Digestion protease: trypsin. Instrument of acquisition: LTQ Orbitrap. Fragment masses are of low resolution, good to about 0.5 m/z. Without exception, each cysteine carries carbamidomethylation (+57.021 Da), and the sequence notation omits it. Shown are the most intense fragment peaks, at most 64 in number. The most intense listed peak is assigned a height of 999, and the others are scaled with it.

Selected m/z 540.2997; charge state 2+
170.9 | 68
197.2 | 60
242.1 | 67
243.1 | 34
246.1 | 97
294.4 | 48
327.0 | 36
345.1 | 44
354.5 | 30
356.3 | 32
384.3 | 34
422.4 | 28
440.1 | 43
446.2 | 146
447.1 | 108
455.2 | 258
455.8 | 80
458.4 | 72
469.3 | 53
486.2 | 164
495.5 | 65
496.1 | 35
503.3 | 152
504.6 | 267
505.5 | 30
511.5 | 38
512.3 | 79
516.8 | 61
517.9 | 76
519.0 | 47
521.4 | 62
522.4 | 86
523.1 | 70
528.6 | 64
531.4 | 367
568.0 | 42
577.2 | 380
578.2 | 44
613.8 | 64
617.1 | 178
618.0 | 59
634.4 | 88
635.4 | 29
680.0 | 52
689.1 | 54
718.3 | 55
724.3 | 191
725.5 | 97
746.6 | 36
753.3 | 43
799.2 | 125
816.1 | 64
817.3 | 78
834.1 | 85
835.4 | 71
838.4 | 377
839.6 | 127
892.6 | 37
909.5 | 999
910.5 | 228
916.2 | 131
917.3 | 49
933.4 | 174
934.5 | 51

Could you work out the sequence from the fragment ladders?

Precursor m/z 540.2997 at 2+ works out to 1078.585 Da neutral mass.

The y series is read from the C-terminus and starts from water plus a proton (19.018):
y2 246.1: +227.1 = tentatively A + R, or K/Q + V, or L/I + N, order unknown
y3 345.1: +99.0 = V
y4 446.2: +101.1 = T
y5 577.2: +131.0 = M
y6 724.3: +147.1 = F
y7 838.4: +114.1 = N
y8 909.5: +71.1 = A
From the final y ion to the whole peptide (MH+): 170.1 = tentatively A + V, or G + L/I, order unknown

b-ion series, N-terminus onward, starting at 1.007 (a proton):
b2 170.9: +169.9 = tentatively A + V, or G + L/I, order unknown
b3 242.1: +71.2 = A
b4 356.3: +114.2 = N
b5 503.3: +147.0 = F
b6 634.4: +131.1 = M
b? 933.4: +299.0 = tentatively L/I + W, order unknown
From: last b ion; to: whole peptide (MH+ - H2O); difference: 128.2 = K/Q

Joining the ladders at b 933.4 and y 246.1: 98.9 = V

The steps fix [gap 169.9]ANFMTVV(K/Q), where a mass stands for residues that they leave open.

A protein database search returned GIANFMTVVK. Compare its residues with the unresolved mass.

169.9: GI, 170.106 by calculation
The whole peptide comes to 1078.585 Da, against 1078.585 measured.

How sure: firm, 99%
Peak labels: 170.9 (b2) | 242.1 (b3) | 246.1 (y2) | 345.1 (y3) | 356.3 (b4) | 446.2 (y4) | 455.2 (y8++) | 486.2 (b5-NH3) | 503.3 (b5) | 531.4 (precursor-H2O++) | 577.2 (y5) | 578.2 (y5 isotope) | 617.1 (b6-NH3) | 618.0 (b6-NH3 isotope) | 634.4 (b6) | 635.4 (b6 isotope) | 718.3 (b7-NH3) | 724.3 (y6) | 725.5 (y6 isotope) | 817.3 (b8-NH3) | 838.4 (y7) | 839.6 (y7 isotope) | 909.5 (y8) | 910.5 (y8 isotope) | 933.4 (b9) | 934.5 (b9 isotope)